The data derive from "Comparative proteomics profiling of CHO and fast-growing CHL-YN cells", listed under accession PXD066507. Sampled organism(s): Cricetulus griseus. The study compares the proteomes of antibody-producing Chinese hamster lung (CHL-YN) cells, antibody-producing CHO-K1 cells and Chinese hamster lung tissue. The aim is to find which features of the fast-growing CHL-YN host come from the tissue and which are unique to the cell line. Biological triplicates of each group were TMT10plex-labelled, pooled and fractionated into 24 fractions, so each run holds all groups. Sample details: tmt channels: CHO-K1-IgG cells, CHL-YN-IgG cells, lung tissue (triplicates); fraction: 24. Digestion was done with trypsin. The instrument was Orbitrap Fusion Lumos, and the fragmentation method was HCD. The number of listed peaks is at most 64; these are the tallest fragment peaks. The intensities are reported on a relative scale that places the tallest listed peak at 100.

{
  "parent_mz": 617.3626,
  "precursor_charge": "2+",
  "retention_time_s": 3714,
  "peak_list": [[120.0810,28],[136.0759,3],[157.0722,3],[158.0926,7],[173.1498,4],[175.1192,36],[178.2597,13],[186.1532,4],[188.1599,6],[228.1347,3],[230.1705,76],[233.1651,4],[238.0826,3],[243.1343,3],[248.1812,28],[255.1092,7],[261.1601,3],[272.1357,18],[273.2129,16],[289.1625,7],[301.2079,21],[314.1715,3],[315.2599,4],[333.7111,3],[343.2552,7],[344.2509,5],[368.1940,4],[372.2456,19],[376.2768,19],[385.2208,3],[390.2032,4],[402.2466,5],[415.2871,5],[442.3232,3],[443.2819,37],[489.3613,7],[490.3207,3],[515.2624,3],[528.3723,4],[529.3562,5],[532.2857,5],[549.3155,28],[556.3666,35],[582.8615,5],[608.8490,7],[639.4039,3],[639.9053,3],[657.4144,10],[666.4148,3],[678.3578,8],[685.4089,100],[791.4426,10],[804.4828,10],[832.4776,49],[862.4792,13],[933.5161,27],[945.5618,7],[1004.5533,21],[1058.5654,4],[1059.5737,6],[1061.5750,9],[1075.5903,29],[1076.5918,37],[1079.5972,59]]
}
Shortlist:
* (tmt)-AAALEFLNR, probability 0.99
Mods: a TMT 6/10/11-plex tag on the N-terminus
Elemental formula: C53[13C]4H93N14[15N]O15
Monoisotopic mass: 1232.7080 Da
Measured neutral mass: 1232.711 Da
Explained peaks: immonium F = 120.0810; y1-NH3 = 158.0926; y1 = 175.1192; int LN = 228.1347; intact tag = 230.1705; int FL-CO = 233.1651; int LE = 243.1343; int FL = 261.1601; y2-NH3 = 272.1357; a1 = 273.2129; y2 = 289.1625; b1 = 301.2079; int ALE = 314.1715; a2 = 344.2509; b2 = 372.2456; y3-NH3 = 385.2208; int LEF = 390.2032; y3 = 402.2466; a3 = 415.2871; b3 = 443.2819; a4 = 528.3723; y4-NH3 = 532.2857; y4 = 549.3155; b4 = 556.3666; precursor-NH3 2+ = 608.8490; a5 = 657.4144; y5 = 678.3578; b5 = 685.4089; y6 = 791.4426; a6 = 804.4828; b6 = 832.4776; y7 = 862.4792; y8 = 933.5161; b7 = 945.5618